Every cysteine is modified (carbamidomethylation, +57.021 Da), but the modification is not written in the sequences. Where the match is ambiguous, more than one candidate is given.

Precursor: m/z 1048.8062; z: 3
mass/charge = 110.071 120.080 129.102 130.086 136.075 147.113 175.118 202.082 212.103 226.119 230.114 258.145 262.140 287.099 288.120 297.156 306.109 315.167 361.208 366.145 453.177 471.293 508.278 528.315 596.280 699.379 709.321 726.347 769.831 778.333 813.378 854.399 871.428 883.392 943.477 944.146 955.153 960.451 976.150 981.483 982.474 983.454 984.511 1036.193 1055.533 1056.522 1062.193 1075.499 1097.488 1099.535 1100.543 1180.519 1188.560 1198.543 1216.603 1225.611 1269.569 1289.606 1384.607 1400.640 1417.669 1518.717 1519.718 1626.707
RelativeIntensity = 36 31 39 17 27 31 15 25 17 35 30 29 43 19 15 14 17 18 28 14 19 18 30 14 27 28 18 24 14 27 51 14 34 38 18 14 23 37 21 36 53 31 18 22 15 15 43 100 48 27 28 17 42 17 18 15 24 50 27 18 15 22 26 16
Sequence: NSLSGHGTEVDTADNGATQTLDFSW[+31.9898]FVDK
How sure: probable, 90%
Modified residues: dioxidation on W25; Mass error: +0.4 ppm; Explained intensity: 63%; Bond coverage: 21 of 28; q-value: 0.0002; Stretches of unproven order: N1-S2, S4-H6, G7-E9, N15-G16, L21-D22
Matched peaks: H immonium (110.071) | F immonium (120.080) | y1-18 (129.102) | y1-17 (130.086) | y1 (147.113) | b2 (202.082) | TQ-18 internal (212.103) | TQ internal (230.114) | LSG internal (258.145) | y2 (262.140) | DNG internal (287.099) | GTE internal (288.120) | b3-18 (297.156) | SW[+31.9898] internal (306.109) | b3 (315.167) | y3 (361.208) | W[+31.9898]F internal (366.145) | FSW[+31.9898] internal (453.177) | y4 (508.278) | b6 (596.280) | y5-17 (709.321) | y5 (726.347) | b16-17(2+) (769.831) | b16(2+) (778.333) | y6 (813.378) | b9 (883.392) | y7 (960.451) | b10 (982.474) | b11 (1097.488) | b12-18 (1180.519) | y9 (1188.560) | b12 (1198.543) | b13 (1269.569) | y10 (1289.606) | b14 (1384.607) | y11-17 (1400.640) | y11 (1417.669) | y12 (1518.717) | y12 13C (1519.718) | b17 (1626.707)

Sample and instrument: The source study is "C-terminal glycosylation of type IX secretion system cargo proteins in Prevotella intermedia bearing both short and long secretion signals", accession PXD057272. Sample organism: Prevotella intermedia ATCC 25611 = DSM 20706. Experimental condition: strain: ATCC 25611; medium: brain-heart infusion and tryptic soy broth with hemin, vitamin K and cysteine; time: 24 h growth. Proteolysis was carried out with trypsin. Instrument of acquisition: Orbitrap Fusion Lumos.